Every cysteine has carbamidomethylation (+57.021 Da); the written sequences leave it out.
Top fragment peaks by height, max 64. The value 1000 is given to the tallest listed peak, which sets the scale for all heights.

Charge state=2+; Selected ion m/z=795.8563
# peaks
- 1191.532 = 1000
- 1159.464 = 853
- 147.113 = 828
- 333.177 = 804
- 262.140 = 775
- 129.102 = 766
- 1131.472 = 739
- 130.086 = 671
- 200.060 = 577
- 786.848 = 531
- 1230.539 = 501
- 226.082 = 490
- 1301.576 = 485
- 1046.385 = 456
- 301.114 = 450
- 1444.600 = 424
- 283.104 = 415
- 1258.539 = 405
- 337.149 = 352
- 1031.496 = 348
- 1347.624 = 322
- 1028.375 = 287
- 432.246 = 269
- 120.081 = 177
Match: ENGVCTEFSLVADK + a sodium ion in place of a proton (+21.982 Da) (site open)
Estimated confidence: 0.90
From protein: Alpha-2u globulin (Obp3, Q63213); Position in protein: 79-92; Protein's organism: Rattus norvegicus
Interpreted peaks:
imm(F): 120.081
y1-H2O: 129.102
y1-NH3: 130.086
y1: 147.113
b2-H2O: 226.082
y2: 262.140
b3-H2O: 283.104
b3: 301.114
y3: 333.177
y4: 432.246
prec-H2O++: 786.848
b9-H2O: 1028.375
y9: 1031.496
b9: 1046.385
a10: 1131.472
b10: 1159.464
y10: 1191.532
a11: 1230.539
b11: 1258.539
y12: 1347.624
b13: 1444.600

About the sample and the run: The sample material stems from Rattus norvegicus. Cleaved with trypsin.